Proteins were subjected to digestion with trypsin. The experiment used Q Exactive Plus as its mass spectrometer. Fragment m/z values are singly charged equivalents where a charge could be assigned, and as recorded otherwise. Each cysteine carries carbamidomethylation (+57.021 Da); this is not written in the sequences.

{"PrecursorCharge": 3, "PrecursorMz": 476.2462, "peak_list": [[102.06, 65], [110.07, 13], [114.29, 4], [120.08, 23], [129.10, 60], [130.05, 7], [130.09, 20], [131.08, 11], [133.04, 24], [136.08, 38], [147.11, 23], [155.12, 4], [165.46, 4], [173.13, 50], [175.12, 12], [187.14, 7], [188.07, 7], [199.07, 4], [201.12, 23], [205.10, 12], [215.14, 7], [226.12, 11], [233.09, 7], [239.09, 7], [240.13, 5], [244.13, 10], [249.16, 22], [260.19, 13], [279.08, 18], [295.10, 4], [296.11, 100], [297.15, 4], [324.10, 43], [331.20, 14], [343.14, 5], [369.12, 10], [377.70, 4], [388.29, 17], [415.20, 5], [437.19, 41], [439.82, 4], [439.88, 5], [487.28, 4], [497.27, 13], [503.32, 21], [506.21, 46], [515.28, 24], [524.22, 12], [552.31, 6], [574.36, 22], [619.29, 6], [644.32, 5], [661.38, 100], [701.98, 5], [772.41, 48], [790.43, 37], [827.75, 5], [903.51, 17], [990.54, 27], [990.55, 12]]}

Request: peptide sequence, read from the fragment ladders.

The precursor is at m/z 476.2462, its charge is 3+, and its neutral mass is 1425.717 Da.

Start at 19.018 (water plus a proton) and follow the y series from the C-terminus:
y1 147.11: +128.09 = K
y2 260.19: +113.08 = L/I
y3 388.29: +128.10 = K
y4 503.32: +115.03 = D
y5 574.36: +71.04 = A
y6 661.38: +87.02 = S
y7 790.43: +129.05 = E
y8 903.51: +113.08 = L/I
y9 990.55: +87.04 = S
Step from the final y ion to the whole peptide (MH+): 436.17 = a stretch that the mass alone does not identify

b series, read from the N-terminus, beginning at a proton (1.007):
b2 324.10: +323.09 = a gap, perhaps C(+57.02) + Y
b3 437.19: +113.09 = L/I
b4 524.22: +87.03 = S

Putting the steps together: {323.09}LSLESADKLK. This is not a full sequence. L = Leu or Ile.

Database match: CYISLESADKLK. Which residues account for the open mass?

C(cam)Y weighs 323.094, for the gap of 323.09.
The whole peptide comes to 1425.717 Da, against 1425.717 measured.

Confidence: 99%
Peak assignments:
- y1, 147.11
- y2, 260.19
- y3, 388.29
- y4, 503.32
- y5, 574.36
- y6, 661.38
- y6^2, 331.20
- y7, 790.43
- y8, 903.51
- y9, 990.55
- y10^2, 552.31
- b2, 324.10
- b3, 437.19
- b4, 524.22
- y1-H2O, 129.10
- y1-NH3, 130.09
- y7-H2O, 772.41
- b4-H2O, 506.21
- b5-H2O, 619.29
- a1, 133.04
- a2, 296.11
- internal-IS-CO, 173.13
- internal-IS, 201.12
- internal-DK, 244.13
- immonium E, 102.06
- immonium Y, 136.08